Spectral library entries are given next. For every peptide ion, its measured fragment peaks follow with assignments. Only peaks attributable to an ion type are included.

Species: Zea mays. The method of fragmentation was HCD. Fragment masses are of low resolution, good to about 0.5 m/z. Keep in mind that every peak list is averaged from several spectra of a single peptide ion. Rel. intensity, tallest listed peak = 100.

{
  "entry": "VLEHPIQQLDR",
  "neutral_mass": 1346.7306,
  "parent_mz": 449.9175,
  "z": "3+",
  "peakList": [
  {"mz": 175.07, "intensity": 47, "ion": "y1+"},
  {"mz": 185.10, "intensity": 64, "ion": "a2+"},
  {"mz": 213.10, "intensity": 15, "ion": "b2+"},
  {"mz": 272.11, "intensity": 10, "ion": "y2-H2O+"},
  {"mz": 290.09, "intensity": 9, "ion": "y2+"},
  {"mz": 403.15, "intensity": 15, "ion": "y3+"},
  {"mz": 435.35, "intensity": 15, "ion": "y7++"},
  {"mz": 479.14, "intensity": 8, "ion": "b4+"},
  {"mz": 503.88, "intensity": 19, "ion": "y8++"},
  {"mz": 531.23, "intensity": 17, "ion": "y4+"},
  {"mz": 568.36, "intensity": 9, "ion": "y9++"},
  {"mz": 642.28, "intensity": 14, "ion": "y5-NH3+"},
  {"mz": 659.31, "intensity": 23, "ion": "y5+"},
  {"mz": 660.29, "intensity": 8, "ion": "y5+ isotope"},
  {"mz": 772.39, "intensity": 14, "ion": "y6+"},
  {"mz": 852.38, "intensity": 20, "ion": "y7-NH3+"},
  {"mz": 853.40, "intensity": 12, "ion": "y7-NH3+ isotope"},
  {"mz": 869.44, "intensity": 100, "ion": "y7+"},
  {"mz": 870.40, "intensity": 51, "ion": "y7+ isotope"}
]
}
Certainty: 99%

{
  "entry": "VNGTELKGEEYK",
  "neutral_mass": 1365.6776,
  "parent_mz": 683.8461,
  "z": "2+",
  "peakList": [
  {"mz": 130.03, "intensity": 36, "ion": "y1-NH3+"},
  {"mz": 136.01, "intensity": 34, "ion": "imm(Y)"},
  {"mz": 147.04, "intensity": 56, "ion": "y1+"},
  {"mz": 271.08, "intensity": 9, "ion": "b3+"},
  {"mz": 355.21, "intensity": 8, "ion": "b4-NH3+"},
  {"mz": 439.11, "intensity": 14, "ion": "y3+"},
  {"mz": 501.14, "intensity": 6, "ion": "b5+"},
  {"mz": 549.09, "intensity": 17, "ion": "y9++"},
  {"mz": 568.30, "intensity": 20, "ion": "y4+"},
  {"mz": 577.42, "intensity": 49, "ion": "y10++"},
  {"mz": 625.32, "intensity": 100, "ion": "y5+"},
  {"mz": 634.42, "intensity": 84, "ion": "y11++"},
  {"mz": 753.33, "intensity": 33, "ion": "y6+"},
  {"mz": 754.30, "intensity": 13, "ion": "y6+ isotope"},
  {"mz": 866.40, "intensity": 36, "ion": "y7+"},
  {"mz": 867.34, "intensity": 18, "ion": "y7+ isotope"},
  {"mz": 928.44, "intensity": 7, "ion": "b9+"},
  {"mz": 977.43, "intensity": 6, "ion": "y8-H2O+"},
  {"mz": 995.44, "intensity": 30, "ion": "y8+"},
  {"mz": 996.43, "intensity": 16, "ion": "y8+ isotope"},
  {"mz": 1057.50, "intensity": 14, "ion": "b10+"},
  {"mz": 1096.55, "intensity": 11, "ion": "y9+"},
  {"mz": 1135.45, "intensity": 7, "ion": "y10-H2O+"},
  {"mz": 1153.45, "intensity": 53, "ion": "y10+"},
  {"mz": 1154.47, "intensity": 37, "ion": "y10+ isotope"},
  {"mz": 1250.61, "intensity": 5, "ion": "y11-NH3+"},
  {"mz": 1267.57, "intensity": 9, "ion": "y11+"}
]
}
Certainty: 99%